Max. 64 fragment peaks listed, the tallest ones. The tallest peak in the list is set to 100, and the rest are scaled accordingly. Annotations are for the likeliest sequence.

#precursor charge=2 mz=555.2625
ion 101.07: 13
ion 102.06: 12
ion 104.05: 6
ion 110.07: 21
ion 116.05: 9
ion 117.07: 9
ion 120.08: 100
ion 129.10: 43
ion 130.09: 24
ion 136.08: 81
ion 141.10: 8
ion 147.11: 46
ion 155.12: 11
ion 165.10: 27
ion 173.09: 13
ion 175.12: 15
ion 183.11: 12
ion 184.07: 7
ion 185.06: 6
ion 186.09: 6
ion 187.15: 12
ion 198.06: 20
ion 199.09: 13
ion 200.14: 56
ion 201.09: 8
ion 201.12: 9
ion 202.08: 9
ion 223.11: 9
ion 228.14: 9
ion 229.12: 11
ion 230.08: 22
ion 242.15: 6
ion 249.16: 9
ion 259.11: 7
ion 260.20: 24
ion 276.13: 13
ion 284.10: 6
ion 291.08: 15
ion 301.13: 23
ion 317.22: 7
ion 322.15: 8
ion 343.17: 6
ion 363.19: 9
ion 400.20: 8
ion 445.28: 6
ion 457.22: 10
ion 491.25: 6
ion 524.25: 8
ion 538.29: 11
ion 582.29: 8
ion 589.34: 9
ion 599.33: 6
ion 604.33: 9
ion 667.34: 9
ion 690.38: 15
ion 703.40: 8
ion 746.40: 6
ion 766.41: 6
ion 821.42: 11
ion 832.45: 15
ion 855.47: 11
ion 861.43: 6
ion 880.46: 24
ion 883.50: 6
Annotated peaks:
147.11 y1
260.20 y2
538.29 y4
667.34 y5
766.41 y6
880.46 y7
230.08 b2
129.10 y1-H2O
130.09 y1-NH3
202.08 a2
343.17 NVE internal
102.06 immonium E
136.08 immonium Y
Hits:
  NDNVEYDIK - 0.99
Chemical formula: C47H72N12O19 | Measured neutral mass: 1108.510 Da | Residues the ladder does not order: N1-D2, Y6-D7
Apparently also in the isolation window: FQEVIQSEK/2 at m/z 554.29, with b2 276.13, y3 363.19, y4 491.25, y5 604.33, y6 703.40, y7 832.45

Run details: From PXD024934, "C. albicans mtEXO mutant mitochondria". Origin (species): Candida albicans. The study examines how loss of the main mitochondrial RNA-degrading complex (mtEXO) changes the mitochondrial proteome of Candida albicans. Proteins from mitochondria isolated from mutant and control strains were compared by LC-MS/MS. Sample details: material: isolated mitochondria; extract: FASP trypsin digest. Digestion protease: trypsin. Peptides were fragmented with HCD and the spectra were recorded on LTQ Orbitrap Elite.